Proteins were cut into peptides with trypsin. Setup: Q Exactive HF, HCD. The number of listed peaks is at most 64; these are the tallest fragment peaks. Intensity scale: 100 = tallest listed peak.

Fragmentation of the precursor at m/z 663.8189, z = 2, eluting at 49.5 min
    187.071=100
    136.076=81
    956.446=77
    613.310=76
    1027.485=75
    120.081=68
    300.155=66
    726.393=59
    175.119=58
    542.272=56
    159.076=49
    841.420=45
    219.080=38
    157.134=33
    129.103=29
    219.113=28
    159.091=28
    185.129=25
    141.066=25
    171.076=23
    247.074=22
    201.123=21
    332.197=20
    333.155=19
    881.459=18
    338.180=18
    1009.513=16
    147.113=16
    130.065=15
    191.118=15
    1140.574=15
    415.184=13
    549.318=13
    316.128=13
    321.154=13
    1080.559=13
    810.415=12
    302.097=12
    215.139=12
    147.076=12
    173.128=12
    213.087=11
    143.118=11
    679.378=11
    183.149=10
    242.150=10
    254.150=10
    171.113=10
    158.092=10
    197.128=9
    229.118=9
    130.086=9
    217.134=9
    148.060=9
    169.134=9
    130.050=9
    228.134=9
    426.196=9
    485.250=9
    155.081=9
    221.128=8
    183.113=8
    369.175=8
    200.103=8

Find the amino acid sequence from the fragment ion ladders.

The neutral mass of the precursor (m/z 663.8189, 2+) is 1325.623 Da.

y-ion series, C-terminus onward, starting at 19.018 (water plus a proton):
y1 175.119: +156.101 = R
y2 338.180: +163.061 = Y
y3 485.250: +147.070 = F
y4 542.272: +57.022 = G
y5 613.310: +71.038 = A
y6 726.393: +113.083 = L/I
y7 841.420: +115.027 = D
y8 956.446: +115.026 = D
y9 1027.485: +71.039 = A
y10 1140.574: +113.089 = L/I
From: last y ion; to: whole peptide (MH+); difference: 186.06 = a gap that fits A + D, or E + G (order open)

b fragments, read from the N-terminus, starting with one proton (1.007):
b 187.071: +186.064 = a gap that fits W, or A + D, or E + G (order open)
b 300.155: +113.084 = L/I

Reading, N- to C-terminus: [186.064 Da]LADDLAGFYR (unresolved stretches are given as masses). L = Leu or Ile.

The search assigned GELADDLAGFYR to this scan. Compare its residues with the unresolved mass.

186.064: GE, 186.064 by calculation
Its calculated mass is 1325.625 Da, and the precursor gives 1325.623.

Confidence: 0.99
Marked peaks: 187.071 b2 | 136.076 immonium Y | 956.446 y8 | 613.310 y5 | 1027.485 y9 | 120.081 immonium F | 300.155 b3 | 726.393 y6 | 175.119 y1 | 542.272 y4 | 159.076 a2 | 841.420 y7 | 157.134 int. LA-CO | 185.129 int. LA | 201.123 int. DL-CO | 338.180 y2 | 1140.574 y10 | 415.184 int. LADD | 321.154 y2-NH3 | 302.097 int. ADD | 242.150 int. LAG | 158.092 y1-NH3 | 229.118 int. DL | 485.250 y3